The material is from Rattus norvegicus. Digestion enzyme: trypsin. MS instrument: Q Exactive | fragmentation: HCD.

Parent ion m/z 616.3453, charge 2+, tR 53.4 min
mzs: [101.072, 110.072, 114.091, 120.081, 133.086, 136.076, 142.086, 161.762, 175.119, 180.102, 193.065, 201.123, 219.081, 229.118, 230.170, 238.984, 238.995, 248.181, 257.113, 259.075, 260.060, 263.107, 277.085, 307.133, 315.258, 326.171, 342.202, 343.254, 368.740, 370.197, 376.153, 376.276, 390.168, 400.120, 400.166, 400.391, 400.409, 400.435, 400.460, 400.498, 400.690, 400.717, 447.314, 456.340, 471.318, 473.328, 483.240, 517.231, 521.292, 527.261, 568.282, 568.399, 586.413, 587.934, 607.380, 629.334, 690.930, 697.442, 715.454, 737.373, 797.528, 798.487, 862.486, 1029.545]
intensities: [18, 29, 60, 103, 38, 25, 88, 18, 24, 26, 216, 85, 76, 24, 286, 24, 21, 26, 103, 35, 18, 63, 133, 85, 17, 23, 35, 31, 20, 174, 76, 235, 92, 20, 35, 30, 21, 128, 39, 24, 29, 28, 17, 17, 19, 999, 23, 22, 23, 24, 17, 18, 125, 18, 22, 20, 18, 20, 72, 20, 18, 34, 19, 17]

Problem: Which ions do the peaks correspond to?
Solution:
m/z 376.28: y1
m/z 473.33: y2
m/z 586.41: y3
m/z 715.45: y4
m/z 862.49: y5
m/z 142.09: b1
m/z 257.11: b2
m/z 370.20: b3
m/z 517.23: b4
m/z 568.40: y3-H2O
m/z 697.44: y4-H2O
m/z 798.49: y5-CH4SO
m/z 114.09: a1
m/z 229.12: a2
m/z 342.20: a3
m/z 259.08: M(ox)E-H2O internal
m/z 277.09: M(ox)E internal
m/z 376.15: DIM(ox) internal
m/z 390.17: IM(ox)E internal
m/z 230.17: intact tag

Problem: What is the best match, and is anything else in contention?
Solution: (ac)-VDIM(ox)ELPK(tmt) (0.99)

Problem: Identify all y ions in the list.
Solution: y1, y2, y3, y4 and y5.